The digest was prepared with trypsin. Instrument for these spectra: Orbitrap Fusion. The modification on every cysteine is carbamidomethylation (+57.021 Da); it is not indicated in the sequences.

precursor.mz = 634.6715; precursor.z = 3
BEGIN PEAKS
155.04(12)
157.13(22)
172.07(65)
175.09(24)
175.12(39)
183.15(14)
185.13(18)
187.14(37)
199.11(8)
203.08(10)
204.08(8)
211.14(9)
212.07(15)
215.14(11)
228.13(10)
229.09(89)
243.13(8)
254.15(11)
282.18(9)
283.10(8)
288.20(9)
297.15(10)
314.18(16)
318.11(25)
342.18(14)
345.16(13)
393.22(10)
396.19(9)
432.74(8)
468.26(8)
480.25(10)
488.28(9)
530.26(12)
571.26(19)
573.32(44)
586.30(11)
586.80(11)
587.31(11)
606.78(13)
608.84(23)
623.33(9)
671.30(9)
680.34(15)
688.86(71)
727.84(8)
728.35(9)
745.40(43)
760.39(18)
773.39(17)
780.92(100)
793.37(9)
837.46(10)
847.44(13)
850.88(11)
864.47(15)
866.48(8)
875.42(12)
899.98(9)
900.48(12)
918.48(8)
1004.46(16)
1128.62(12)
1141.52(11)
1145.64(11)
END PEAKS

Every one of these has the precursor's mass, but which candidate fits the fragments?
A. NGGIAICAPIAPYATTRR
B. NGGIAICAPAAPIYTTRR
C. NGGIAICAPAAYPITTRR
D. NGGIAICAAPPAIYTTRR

A, NGGIAICAPIAPYATTRR.

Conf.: near certain
Fragment matches: 780.92 y14++, 229.09 b3, 688.86 y12++, 172.07 b2, 573.32 y10++, 745.40 y13++, 175.12 y1, 608.84 y11++, 157.13 IA-CO internal, 185.13 IA internal, 314.18 a4, 680.34 y12-NH3++, 212.07 b3-NH3, 864.47 y7, 342.18 b4, 183.15 PI-CO internal, 847.44 y7-NH3, 345.16 AIC internal, 155.04 b2-NH3, 1128.62 y10-NH3, 1145.64 y10, 228.13 GGI internal, 837.46 y15++, 396.19 b5-NH3, 282.18 API internal, 211.14 PI internal, 918.48 y8-NH3, 432.74 y7++, 468.26 y8++
Looks chimeric with: MADMLEAHEDHMVFAR, charge 3, m/z 634.95; its peaks: 203.08 b2, 318.11 b3, 393.22 y3, 623.33 y5, 760.39 y6, 875.42 y7, 1004.46 y8, 1141.52 y9